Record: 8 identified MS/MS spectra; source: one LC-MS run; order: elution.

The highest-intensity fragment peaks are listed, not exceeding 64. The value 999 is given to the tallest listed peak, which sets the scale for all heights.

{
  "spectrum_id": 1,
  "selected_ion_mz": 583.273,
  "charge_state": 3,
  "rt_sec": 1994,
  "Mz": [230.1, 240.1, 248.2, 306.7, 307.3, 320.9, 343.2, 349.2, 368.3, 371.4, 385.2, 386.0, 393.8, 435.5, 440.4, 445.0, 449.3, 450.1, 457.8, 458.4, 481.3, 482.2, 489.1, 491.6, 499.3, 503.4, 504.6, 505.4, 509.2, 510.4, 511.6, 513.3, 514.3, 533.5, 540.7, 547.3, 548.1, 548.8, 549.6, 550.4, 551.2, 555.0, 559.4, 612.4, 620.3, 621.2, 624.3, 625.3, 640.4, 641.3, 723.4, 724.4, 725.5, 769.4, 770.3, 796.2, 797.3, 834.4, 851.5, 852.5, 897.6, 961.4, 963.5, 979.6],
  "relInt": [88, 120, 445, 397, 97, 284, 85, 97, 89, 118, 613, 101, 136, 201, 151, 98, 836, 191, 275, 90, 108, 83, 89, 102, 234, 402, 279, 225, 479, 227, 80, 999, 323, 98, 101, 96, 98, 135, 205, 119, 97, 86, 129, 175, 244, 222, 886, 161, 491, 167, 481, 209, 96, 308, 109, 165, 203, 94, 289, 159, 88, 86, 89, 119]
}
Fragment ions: 349.2 = y3 +SSR, 509.2 = y4 +C(cam), 624.3 = y5 +D, 723.4 = y6 +V, 851.5 = y7 +Q, 979.6 = y8 +Q, 555.0 = y9^2 +E, 343.2 = b1 +(tmt)-I, 503.4 = b2 +C(cam), 640.4 = b3 +H, 320.9 = b3^2, 769.4 = b4 +E, 385.2 = b4^2, 897.6 = b5 +Q, 449.3 = b5^2, 513.3 = b6^2 +Q, 620.3 = b8^2 +VD, 834.4 = y7-17, 612.4 = a3, 625.3 = y5 iso1, 641.3 = b3 iso1, 724.4 = y6 iso1, 770.3 = b4 iso1, 852.5 = y7 iso1
Proposed sequence: (tmt)-IC(cam)HEQQVDC(cam)SSR
Conf.: 99%
Could also be: none
Chemical formula: C66[13C]4H115N22[15N]O25S2
Monoisotopic mass: 1746.7980 Da
Cleavages seen: 9 of 11
Order taken from the database: S10-R12

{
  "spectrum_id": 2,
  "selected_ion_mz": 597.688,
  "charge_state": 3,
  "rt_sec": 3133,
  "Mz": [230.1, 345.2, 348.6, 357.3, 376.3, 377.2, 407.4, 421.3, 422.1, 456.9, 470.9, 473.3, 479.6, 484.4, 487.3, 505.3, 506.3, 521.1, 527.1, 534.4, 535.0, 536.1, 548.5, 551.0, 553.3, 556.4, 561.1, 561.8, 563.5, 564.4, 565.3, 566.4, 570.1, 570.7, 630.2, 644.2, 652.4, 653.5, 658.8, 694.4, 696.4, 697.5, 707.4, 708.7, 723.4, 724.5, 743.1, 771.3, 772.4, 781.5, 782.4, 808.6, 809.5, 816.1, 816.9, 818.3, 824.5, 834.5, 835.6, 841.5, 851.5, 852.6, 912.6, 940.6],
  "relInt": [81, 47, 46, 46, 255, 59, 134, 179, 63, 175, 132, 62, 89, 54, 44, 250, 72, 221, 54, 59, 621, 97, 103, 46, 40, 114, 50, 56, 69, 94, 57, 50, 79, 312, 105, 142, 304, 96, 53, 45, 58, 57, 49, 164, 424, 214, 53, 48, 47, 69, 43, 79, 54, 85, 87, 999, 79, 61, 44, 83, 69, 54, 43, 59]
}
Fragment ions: 376.3 = y1 +K(tmt), 505.3 = y2 +E, 652.4 = y3 +F, 723.4 = y4 +A, 851.5 = y5 +Q, 345.2 = b1 +(tmt)-D, 841.5 = b5, 421.3 = b5^2, 940.6 = b6 +V, 470.9 = b6^2, 535.0 = b7^2 +Q, 570.7 = b8^2 +A, 644.2 = b9^2 +F, 708.7 = b10^2 +E, 487.3 = y2-18, 696.4 = b4-17, 824.5 = b5-17, 473.3 = a2, 377.2 = y1 iso1, 506.3 = y2 iso1, 653.5 = y3 iso1, 724.5 = y4 iso1
Proposed sequence: (tmt)-DRIVQVQAFEK(tmt)
Conf.: 99%
Could also be: none
Chemical formula: C75[13C]8H137N19[15N]2O22
Monoisotopic mass: 1790.0456 Da
Cleavages seen: 7 of 10
Protein's organism: Pelagomonas calceolata
Order taken from the database: R2-Q5

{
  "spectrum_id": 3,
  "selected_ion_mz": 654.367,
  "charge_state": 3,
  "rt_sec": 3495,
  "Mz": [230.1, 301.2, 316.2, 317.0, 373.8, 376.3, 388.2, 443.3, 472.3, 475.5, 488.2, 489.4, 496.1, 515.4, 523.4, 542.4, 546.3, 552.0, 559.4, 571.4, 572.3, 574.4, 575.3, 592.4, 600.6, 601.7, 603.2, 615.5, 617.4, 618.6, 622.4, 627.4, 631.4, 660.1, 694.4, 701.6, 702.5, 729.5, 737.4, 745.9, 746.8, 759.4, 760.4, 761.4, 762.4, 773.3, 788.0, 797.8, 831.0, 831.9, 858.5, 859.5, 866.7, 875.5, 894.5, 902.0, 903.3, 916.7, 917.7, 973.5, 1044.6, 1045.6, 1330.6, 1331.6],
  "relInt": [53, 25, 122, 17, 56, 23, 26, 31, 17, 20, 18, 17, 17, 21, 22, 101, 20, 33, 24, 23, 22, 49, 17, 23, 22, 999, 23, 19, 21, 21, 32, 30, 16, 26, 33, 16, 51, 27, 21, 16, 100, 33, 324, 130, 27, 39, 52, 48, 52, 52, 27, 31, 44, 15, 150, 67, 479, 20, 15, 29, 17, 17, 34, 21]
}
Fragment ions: 316.2 = y3^2 +VK(tmt)R, 746.8 = y4 +D, 373.8 = y4^2, 523.4 = y7^2 +GLE, 552.0 = y8^2 +G, 601.7 = y9^2 +V, 694.4 = y11^2 +AD, 831.0 = y13^2 +SW, 301.2 = b1 +(tmt)-A, 388.2 = b2 +S, 574.4 = b3 +W, 760.4 = b5 +AD, 859.5 = b6 +V, 973.5 = b8 +GG, 1330.6 = b11 +LED, 515.4 = y2-17, 729.5 = y4-17, 858.5 = y5-17, 627.4 = b4-18, 546.3 = a3, 617.4 = a4, 575.3 = b3 iso1, 761.4 = b5 iso1, 1331.6 = b11 iso1
Proposed sequence: (tmt)-ASWADVGGLEDVK(tmt)R
Conf.: 99%
Could also be: none
Chemical formula: C81[13C]8H143N21[15N]2O26
Monoisotopic mass: 1960.0784 Da
Cleavages seen: 9 of 13
Protein's organism: Pelagomonas calceolata
Order taken from the database: A4-D5, L9-E10, V12-R14

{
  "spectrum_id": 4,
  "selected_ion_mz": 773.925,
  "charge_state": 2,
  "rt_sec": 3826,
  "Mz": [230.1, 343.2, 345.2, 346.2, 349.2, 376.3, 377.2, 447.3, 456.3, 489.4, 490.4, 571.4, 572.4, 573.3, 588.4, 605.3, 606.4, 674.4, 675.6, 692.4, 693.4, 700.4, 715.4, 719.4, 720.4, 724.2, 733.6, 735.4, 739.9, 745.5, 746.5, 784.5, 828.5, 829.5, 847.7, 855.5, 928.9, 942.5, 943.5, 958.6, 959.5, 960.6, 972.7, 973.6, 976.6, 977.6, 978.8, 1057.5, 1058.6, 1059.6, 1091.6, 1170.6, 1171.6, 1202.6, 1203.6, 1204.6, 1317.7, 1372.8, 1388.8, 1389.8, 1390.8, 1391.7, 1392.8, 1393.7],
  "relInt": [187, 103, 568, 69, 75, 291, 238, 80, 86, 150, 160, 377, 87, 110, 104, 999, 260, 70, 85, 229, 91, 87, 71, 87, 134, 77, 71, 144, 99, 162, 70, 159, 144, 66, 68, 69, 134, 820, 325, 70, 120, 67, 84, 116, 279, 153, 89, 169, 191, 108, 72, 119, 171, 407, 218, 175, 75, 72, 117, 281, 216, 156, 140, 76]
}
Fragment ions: 345.2 = y3 +GLR, 784.5 = y7, 855.5 = y8 +A, 942.5 = y9 +S, 1057.5 = y10 +D, 1170.6 = y11 +L, 377.2 = b1 +(tmt)-F, 490.4 = b2 +L, 605.3 = b3 +D, 692.4 = b4 +S, 973.6 = b7 +APL, 1202.6 = b9 +ND, 1372.8 = b11 +GL, 674.4 = b4-18, 745.5 = b5-18, 349.2 = a1, 735.4 = a5, 606.4 = b3 iso1, 693.4 = b4 iso1, 746.5 = b5-18 iso1, 943.5 = y9 iso1, 1203.6 = b9 iso1
Proposed sequence: (tmt)-FLDSAPLNDGLR
Conf.: 99%
Could also be: none
Chemical formula: C66[13C]4H112N17[15N]O21
Monoisotopic mass: 1545.8354 Da
Cleavages seen: 8 of 11
Order taken from the database: P6-L7, N8-D9, G10-L11

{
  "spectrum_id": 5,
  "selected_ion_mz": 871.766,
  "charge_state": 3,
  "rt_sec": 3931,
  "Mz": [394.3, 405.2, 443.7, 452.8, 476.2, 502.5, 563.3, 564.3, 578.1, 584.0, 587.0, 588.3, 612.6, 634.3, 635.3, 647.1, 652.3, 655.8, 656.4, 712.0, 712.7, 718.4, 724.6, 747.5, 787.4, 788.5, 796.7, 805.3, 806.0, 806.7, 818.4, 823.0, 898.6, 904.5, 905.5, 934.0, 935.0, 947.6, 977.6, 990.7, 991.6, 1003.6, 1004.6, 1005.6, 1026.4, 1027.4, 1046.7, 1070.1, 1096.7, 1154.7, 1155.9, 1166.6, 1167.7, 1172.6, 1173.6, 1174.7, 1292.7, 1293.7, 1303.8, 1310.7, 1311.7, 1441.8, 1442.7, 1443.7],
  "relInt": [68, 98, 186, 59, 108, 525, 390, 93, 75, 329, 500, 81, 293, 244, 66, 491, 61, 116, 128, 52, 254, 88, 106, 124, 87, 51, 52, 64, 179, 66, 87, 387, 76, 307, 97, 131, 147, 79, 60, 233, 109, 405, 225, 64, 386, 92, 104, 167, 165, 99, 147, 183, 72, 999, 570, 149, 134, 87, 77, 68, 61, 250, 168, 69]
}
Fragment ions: 405.2 = y3 +TER, 476.2 = y4 +A, 563.3 = y5 +S, 634.3 = y6 +A, 747.5 = y7 +L, 818.4 = y8 +A, 947.6 = y9 +E, 1172.6 = y11 +PQ, 587.0 = y11^2, 1303.8 = y12 +M, 652.3 = y12^2, 724.6 = y14^2 +GS, 806.0 = y15^2 +Y, 718.4 = b5, 805.3 = b6 +S, 904.5 = b7 +V, 452.8 = b7^2, 1003.6 = b8 +V, 502.5 = b8^2, 1166.6 = b9 +Y, 584.0 = b9^2, 612.6 = b10^2 +G, 1310.7 = b11 +S, 655.8 = b11^2, 1441.8 = b12 +M, 898.6 = b15^2 +PQE, 934.0 = b16^2 +A, 990.7 = b17^2 +L, 1026.4 = b18^2 +A, 1155.9 = b21^2 +SAT, 787.4 = b6-18, 1292.7 = b11-18, 647.1 = b11-18^2, 564.3 = y5 iso1, 635.3 = y6 iso1, 788.5 = b6-18 iso1, 905.5 = b7 iso1, 1004.6 = b8 iso1, 1167.7 = b9 iso1, 1173.6 = y11 iso1, 1293.7 = b11-18 iso1, 1311.7 = b11 iso1, 1442.7 = b12 iso1
Proposed sequence: (tmt)-AGC(cam)SLSVVYGSMPQEALASATER
Conf.: 99%
Could also be: none
Chemical formula: C107[13C]4H182N29[15N]O38S2
Monoisotopic mass: 2612.2777 Da
Cleavages seen: 16 of 22
Protein's organism: Pelagomonas calceolata
Order taken from the database: A1-L5, P13-Q14, E22-R23

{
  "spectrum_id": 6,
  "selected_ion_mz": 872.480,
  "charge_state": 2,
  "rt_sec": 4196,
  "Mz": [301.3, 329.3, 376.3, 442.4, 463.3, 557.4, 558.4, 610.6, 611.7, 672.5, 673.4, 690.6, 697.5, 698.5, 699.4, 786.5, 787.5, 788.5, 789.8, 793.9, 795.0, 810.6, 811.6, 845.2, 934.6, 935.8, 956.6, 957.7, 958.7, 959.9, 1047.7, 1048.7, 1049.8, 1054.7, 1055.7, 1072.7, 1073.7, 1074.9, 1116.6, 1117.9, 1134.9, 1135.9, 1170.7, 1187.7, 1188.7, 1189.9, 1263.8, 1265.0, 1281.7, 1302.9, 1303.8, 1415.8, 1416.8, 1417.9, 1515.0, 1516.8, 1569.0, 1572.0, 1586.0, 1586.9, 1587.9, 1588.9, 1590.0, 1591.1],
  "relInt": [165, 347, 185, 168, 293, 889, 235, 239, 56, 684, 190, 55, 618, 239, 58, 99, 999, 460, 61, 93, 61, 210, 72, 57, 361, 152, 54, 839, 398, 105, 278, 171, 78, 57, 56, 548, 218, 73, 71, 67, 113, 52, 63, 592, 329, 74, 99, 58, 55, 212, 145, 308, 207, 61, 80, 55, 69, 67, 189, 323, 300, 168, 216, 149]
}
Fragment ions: 376.3 = y1 +K(tmt), 463.3 = y2 +S, 610.6 = y3 +F, 697.5 = y4 +S, 810.6 = y5 +I, 957.7 = y6 +F, 1072.7 = y7 +D, 1187.7 = y8 +D, 1302.9 = y9 +D, 1415.8 = y10 +L, 329.3 = b1 +(tmt)-V, 442.4 = b2 +L, 557.4 = b3 +D, 672.5 = b4 +D, 787.5 = b5 +D, 934.6 = b6 +F, 1047.7 = b7 +I, 1134.9 = b8 +S, 1281.7 = b9 +F, 1054.7 = y7-18, 1170.7 = y8-17, 1116.6 = b8-18, 1263.8 = b9-18, 301.3 = a1, 558.4 = b3 iso1, 611.7 = y3 iso1, 673.4 = b4 iso1, 698.5 = y4 iso1, 788.5 = b5 iso1, 811.6 = y5 iso1, 935.8 = b6 iso1, 958.7 = y6 iso1, 1048.7 = b7 iso1, 1073.7 = y7 iso1, 1135.9 = b8 iso1, 1188.7 = y8 iso1, 1265.0 = b9-18 iso1, 1303.8 = y9 iso1, 1416.8 = y10 iso1
Proposed sequence: (tmt)-VLDDDFISFSK(tmt)
Conf.: 99%
Could also be: none
Chemical formula: C75[13C]8H128N14[15N]2O24
Monoisotopic mass: 1742.9496 Da
Cleavages seen: 10 of 10
Protein's organism: Pelagomonas calceolata
Order taken from the database: none

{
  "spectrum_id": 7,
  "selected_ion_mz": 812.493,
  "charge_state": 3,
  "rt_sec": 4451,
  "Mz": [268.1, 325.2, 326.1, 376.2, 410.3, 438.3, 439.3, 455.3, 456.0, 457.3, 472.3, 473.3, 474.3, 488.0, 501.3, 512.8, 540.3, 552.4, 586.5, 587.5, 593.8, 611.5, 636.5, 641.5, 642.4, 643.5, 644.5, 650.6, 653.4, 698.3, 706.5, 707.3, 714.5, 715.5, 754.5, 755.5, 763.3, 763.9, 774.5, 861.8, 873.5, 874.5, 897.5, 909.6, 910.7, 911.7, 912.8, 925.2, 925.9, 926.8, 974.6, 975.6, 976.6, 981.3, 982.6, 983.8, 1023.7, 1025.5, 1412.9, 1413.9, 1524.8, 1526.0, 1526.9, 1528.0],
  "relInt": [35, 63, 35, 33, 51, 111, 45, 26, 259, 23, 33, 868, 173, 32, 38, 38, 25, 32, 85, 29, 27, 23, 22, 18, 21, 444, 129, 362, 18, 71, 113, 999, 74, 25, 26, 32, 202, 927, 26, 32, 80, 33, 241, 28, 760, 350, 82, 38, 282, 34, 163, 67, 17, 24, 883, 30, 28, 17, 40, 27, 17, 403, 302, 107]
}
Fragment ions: 376.2 = y1 +K(tmt), 473.3 = y2 +P, 586.5 = y3 +L, 643.5 = y4 +G, 714.5 = y5 +A, 910.7 = y7 +PV, 456.0 = y7^2, 1023.7 = y8 +I, 501.3 = b3 +(tmt)-SAI, 873.5 = b7, 974.6 = b8 +T, 593.8 = b10^2 +PD, 650.6 = b11^2 +L, 1412.9 = b12 +L, 707.3 = b12^2, 1526.0 = b13 +I, 763.9 = b13^2, 897.5 = b16^2 +PVA, 925.9 = b17^2 +G, 982.6 = b18^2 +L, 455.3 = y2-18, 540.3 = b4-18, 754.5 = b13-18^2, 774.5 = a6, 474.3 = y2 iso1, 587.5 = y3 iso1, 644.5 = y4 iso1, 715.5 = y5 iso1, 874.5 = b7 iso1, 911.7 = y7 iso1, 975.6 = b8 iso1, 1413.9 = b12 iso1, 1526.9 = b13 iso1
Proposed sequence: (tmt)-SAIGPFATPDLLIPVAGLPK(tmt)
Conf.: 99%
Could also be: none
Chemical formula: C110[13C]8H193N23[15N]2O29
Monoisotopic mass: 2434.4605 Da
Cleavages seen: 12 of 19
Protein's organism: Pelagomonas calceolata
Order taken from the database: S1-I3, G4-A7, P9-D10, P14-V15

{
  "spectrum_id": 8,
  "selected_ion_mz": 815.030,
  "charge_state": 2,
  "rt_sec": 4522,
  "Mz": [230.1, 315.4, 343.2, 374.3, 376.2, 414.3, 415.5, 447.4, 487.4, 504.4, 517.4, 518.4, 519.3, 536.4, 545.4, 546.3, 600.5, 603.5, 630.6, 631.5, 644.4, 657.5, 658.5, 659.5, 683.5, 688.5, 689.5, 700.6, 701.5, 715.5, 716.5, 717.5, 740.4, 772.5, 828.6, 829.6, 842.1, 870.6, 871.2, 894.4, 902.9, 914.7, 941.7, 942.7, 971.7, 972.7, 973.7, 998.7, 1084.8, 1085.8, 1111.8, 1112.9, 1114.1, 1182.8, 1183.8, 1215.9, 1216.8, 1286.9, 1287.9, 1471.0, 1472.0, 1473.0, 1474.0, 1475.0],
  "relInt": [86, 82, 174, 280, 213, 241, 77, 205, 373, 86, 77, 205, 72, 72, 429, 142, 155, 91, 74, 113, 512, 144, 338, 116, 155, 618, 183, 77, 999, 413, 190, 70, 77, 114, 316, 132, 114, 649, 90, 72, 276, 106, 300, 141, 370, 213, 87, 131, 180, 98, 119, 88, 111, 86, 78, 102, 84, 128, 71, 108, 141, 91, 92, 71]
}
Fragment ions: 376.2 = y1 +K(tmt), 447.4 = y2 +A, 518.4 = y3 +A, 631.5 = y4 +L, 688.5 = y5 +G, 914.7 = y7 +II, 971.7 = y8 +G, 1084.8 = y9 +L, 1215.9 = y10 +M, 1286.9 = y11 +A, 343.2 = b1 +(tmt)-L, 414.3 = b2 +A, 545.4 = b3 +M, 658.5 = b4 +L, 715.5 = b5 +G, 828.6 = b6 +I, 941.7 = b7 +I, 998.7 = b8 +G, 1111.8 = b9 +L, 1182.8 = b10 +A, 315.4 = a1, 517.4 = a3, 630.6 = a4, 415.5 = b2 iso1, 519.3 = y3 iso1, 546.3 = b3 iso1, 659.5 = b4 iso1, 689.5 = y5 iso1, 716.5 = b5 iso1, 829.6 = b6 iso1, 942.7 = b7 iso1, 972.7 = y8 iso1, 1085.8 = y9 iso1, 1112.9 = b9 iso1, 1183.8 = b10 iso1, 1216.8 = y10 iso1, 1287.9 = y11 iso1
Proposed sequence: (tmt)-LAMLGIIGLAAK(tmt)
Conf.: 99%
Could also be: none
Chemical formula: C70[13C]8H139N15[15N]2O17S
Monoisotopic mass: 1628.0465 Da
Cleavages seen: 11 of 11
Protein's organism: Pelagomonas calceolata
Order taken from the database: none

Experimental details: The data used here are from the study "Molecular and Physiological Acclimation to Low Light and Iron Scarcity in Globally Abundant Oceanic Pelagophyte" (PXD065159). The sample was prepared from Pelagomonas calceolata. Cell pellets lysed, proteins reduced, alkylated, trypsin digested, C18 desalted, TMT10plex labelled with pooled reference channels, five sets fractionated by high-pH C18 and analysed on an LTQ Orbitrap Velos. Conditions of this sample: strain: CCMP1756; material: cells; medium: Aquil synthetic seawater; mixed conditions: iron replete, deplete and resupply at high and low light, day and night, plus pooled reference; fraction: 10. Protease: trypsin. Fragmentation by CID; spectra measured on LTQ Orbitrap Velos. Fragment m/z values are accurate only to about 0.5.